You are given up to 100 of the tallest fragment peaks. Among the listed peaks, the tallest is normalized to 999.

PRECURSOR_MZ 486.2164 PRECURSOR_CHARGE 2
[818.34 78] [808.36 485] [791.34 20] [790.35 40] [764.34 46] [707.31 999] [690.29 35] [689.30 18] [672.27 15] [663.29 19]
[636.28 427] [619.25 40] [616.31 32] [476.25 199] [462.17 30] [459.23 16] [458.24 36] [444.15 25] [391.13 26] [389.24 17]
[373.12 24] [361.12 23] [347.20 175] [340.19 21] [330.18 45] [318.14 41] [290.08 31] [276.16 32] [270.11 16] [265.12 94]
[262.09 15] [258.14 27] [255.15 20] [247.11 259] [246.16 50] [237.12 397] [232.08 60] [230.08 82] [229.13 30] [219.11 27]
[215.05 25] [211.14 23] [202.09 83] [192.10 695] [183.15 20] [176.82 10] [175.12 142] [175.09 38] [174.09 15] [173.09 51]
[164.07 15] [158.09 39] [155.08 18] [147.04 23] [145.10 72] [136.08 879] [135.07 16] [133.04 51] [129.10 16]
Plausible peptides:
1. YTAC[+57.0215]ETAR, 0.99
PTMs: carbamidomethylation on C4
Share of listed intensity explained: 77%
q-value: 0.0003
From protein: Prothrombin (F2, P00734)
Protein's organism: Homo sapiens
Precursor neutral mass: 970.418 Da
Peak annotations: 133.04 is Imm-C(cam), 136.08 is Imm-Y, 145.10 is internal TA-CO, 155.08 is internal TA-H2O, 158.09 is y1-NH3, 173.09 is internal TA, 175.12 is y1, 229.13 is y2-NH3, 232.08 is internal AC[+57.0215], 237.12 is a2, 246.16 is y2, 247.11 is b2-H2O, 262.09 is internal C[+57.0215]E-CO, 265.12 is b2, 290.08 is internal C[+57.0215]E, 318.14 is b3-H2O, 330.18 is y3-NH3, 347.20 is y3, 361.12 is internal AC[+57.0215]E, 373.12 is internal C[+57.0215]ET-H2O, 391.13 is internal C[+57.0215]ET, 458.24 is y4-H2O, 462.17 is internal TAC[+57.0215]E, 476.25 is y4, 619.25 is y5-NH3, 636.28 is y5, 689.30 is y6-H2O, 690.29 is y6-NH3, 707.31 is y6, 790.35 is y7-H2O, 791.34 is y7-NH3, 808.36 is y7

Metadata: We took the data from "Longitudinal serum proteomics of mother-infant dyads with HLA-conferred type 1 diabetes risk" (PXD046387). Species: Homo sapiens. Experimental condition: material: serum; clinical group: HLA-conferred type 1 diabetes risk. Enzyme used for proteolysis: trypsin. For these measurements the instrument was Q Exactive HF and fragmentation was done by HCD.